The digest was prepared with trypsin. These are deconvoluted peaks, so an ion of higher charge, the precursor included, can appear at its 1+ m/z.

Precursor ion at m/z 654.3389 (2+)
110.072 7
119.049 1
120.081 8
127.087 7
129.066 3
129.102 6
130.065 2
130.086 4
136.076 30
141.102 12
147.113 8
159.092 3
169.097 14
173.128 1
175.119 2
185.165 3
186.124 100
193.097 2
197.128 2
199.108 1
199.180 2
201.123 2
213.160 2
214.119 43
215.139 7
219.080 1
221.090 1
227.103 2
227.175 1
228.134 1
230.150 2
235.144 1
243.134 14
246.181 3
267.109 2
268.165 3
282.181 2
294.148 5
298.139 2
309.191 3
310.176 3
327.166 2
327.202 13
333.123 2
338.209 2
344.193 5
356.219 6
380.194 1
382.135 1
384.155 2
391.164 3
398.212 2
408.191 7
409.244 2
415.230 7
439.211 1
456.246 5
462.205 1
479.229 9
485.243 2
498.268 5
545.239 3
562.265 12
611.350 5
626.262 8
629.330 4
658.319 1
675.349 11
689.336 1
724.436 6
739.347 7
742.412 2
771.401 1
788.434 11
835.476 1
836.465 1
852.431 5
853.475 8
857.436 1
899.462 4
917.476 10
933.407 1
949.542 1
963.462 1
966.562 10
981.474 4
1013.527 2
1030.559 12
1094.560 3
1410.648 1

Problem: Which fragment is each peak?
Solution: 129.102 is y1-H2O | 130.086 is y1-NH3 | 147.113 is y1 | 185.165 is VL-CO internal | 186.124 is a2 | 199.180 is LL-CO internal | 213.160 is VL internal | 214.119 is b2 | 215.139 is LE-CO internal | 219.080 is M(ox)A internal | 227.175 is LL internal | 230.150 is y2-CH4SO | 243.134 is LE internal | 294.148 is y2 | 309.191 is b3-H2O | 310.176 is b3-NH3 | 327.202 is b3 | 333.123 is M(ox)AN internal | 338.209 is LEL-H2O internal | 344.193 is y3-CH4SO | 356.219 is LEL internal | 391.164 is y3-NH3 | 408.191 is y3 | 415.230 is y4-CH4SO | 456.246 is b4 | 462.205 is y4-NH3 | 479.229 is y4 | 562.265 is y5-CH4SO | 626.262 is y5 | 675.349 is y6-CH4SO | 739.347 is y6 | 788.434 is y7-CH4SO | 852.431 is y7 | 917.476 is y8-CH4SO | 963.462 is y8-H2O | 981.474 is y8 | 1030.559 is y9-CH4SO | 1094.560 is y9

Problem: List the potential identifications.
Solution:
1) NVLELLM(ox)ANM(ox)K (99%)

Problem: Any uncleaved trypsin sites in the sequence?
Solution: None were missed.